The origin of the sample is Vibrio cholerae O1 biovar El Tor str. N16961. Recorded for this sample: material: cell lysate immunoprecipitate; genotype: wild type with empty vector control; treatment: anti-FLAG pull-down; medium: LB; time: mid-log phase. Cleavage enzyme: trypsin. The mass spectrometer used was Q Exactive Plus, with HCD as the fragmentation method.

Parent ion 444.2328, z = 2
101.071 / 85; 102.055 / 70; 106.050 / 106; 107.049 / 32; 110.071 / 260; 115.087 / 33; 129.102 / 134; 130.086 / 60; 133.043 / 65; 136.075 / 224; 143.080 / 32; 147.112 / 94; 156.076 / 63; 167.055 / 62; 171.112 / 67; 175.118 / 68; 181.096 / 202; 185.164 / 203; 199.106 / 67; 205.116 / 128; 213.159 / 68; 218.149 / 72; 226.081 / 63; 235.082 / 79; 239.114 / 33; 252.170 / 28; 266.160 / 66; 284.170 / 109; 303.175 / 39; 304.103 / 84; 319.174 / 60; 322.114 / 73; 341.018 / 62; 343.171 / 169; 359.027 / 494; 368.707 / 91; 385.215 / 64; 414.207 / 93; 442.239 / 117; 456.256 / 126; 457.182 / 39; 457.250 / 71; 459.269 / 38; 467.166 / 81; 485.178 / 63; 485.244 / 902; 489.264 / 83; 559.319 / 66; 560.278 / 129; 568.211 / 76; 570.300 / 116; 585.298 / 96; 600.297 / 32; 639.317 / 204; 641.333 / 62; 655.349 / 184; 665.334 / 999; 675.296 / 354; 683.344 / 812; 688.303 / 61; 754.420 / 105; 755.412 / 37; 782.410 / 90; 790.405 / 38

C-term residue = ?
Arginine, i.e. R.

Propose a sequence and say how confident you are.
VIDGAEGAR
Conf.: good, 95%

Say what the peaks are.
485.244 = y5-H2O | 675.296 = y7 | 185.164 = a2 | 560.278 = y6 | 585.298 = b6 | 414.207 = y4-H2O | 102.055 = imm. E | 213.159 = b2 | 175.118 = y1 | 385.215 = b4 | 303.175 = y3

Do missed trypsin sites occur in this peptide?
It has none.